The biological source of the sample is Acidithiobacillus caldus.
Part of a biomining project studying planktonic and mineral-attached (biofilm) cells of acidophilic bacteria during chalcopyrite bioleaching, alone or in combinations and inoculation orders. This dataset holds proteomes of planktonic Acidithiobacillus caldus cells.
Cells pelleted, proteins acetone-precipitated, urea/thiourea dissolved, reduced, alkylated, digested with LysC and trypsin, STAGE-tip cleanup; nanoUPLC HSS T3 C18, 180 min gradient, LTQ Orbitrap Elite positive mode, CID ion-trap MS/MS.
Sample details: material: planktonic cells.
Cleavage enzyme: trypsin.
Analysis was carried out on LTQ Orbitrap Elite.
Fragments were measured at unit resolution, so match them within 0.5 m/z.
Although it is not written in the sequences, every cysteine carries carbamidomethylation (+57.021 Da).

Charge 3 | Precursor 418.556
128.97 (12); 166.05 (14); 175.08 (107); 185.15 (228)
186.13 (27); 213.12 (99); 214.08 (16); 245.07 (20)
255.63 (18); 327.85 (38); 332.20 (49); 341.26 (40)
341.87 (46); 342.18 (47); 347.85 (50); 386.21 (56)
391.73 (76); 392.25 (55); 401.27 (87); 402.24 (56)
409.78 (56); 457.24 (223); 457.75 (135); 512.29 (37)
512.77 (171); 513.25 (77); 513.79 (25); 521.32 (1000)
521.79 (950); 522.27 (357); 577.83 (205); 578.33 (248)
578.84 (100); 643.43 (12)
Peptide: VLQMHANERR (prob. 0.99)
PTMs: none
Chemical formula: C51H88N20O15S
Bond coverage: 5 of 9
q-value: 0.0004
Protein: Elongation factor G (fusA, A0A1E7YXP9)
Protein positions: 362-371
Neutral mass: 1252.646 Da
Assigned peaks: {"y1 +R": 175.08, "y6^2": 391.73, "y7^2 +M": 457.24, "y8^2 +Q": 521.32, "y9^2 +L": 577.83, "b2 +VL": 213.12, "b3 +Q": 341.26, "y8-18^2": 512.29, "a2": 185.15}